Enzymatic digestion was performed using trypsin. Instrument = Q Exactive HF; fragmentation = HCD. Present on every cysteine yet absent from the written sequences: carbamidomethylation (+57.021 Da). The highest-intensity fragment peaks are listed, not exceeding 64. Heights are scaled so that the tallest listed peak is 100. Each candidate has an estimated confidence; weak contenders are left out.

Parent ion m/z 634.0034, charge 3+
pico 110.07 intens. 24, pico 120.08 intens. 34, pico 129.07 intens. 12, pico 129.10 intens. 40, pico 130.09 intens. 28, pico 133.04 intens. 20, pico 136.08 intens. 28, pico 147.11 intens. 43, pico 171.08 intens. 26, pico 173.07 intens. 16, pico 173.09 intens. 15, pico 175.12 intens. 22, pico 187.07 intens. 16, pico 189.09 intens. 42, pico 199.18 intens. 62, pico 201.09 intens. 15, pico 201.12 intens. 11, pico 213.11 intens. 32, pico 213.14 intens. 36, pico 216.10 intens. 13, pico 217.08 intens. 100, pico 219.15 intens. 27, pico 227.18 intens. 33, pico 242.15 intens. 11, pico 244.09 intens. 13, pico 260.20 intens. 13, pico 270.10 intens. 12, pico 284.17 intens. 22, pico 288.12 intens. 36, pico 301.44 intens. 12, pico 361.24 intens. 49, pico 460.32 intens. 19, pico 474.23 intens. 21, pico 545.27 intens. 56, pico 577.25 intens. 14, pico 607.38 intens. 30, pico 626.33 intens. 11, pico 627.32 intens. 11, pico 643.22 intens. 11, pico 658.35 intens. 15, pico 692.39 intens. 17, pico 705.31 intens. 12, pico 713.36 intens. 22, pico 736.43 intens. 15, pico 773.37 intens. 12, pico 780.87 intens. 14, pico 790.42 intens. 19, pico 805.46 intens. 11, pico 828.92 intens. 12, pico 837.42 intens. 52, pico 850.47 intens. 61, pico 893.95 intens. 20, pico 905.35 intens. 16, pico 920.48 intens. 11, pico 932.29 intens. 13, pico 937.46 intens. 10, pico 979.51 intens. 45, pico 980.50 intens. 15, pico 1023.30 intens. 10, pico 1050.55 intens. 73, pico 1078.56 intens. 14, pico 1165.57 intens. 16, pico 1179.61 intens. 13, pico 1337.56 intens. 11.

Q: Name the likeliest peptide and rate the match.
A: ILLDEHTSADLSALHHK (99%)

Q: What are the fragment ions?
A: 110.07 is immonium H, 129.10 is y1-H2O, 130.09 is y1-NH3, 147.11 is y1, 199.18 is a2, 227.18 is b2, 284.17 is y2, 692.39 is y6, 780.87 is y14^2+, 805.46 is y7, 828.92 is y15-NH3^2+, 837.42 is y15^2+, 893.95 is y16^2+, 920.48 is y8, 980.50 is b9, 1078.56 is y10, 1179.61 is y11

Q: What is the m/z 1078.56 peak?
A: m/z 1078.56, ion y10, the last 10 residues (SADLSALHHK), charge 1+.

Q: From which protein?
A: GTPase IMAP family member 8 (LOC100007727, A0AB32TFF9), residues 1764 to 1780; it is shared, with other genes numbering 1.

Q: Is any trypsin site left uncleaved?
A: No missed cleavages.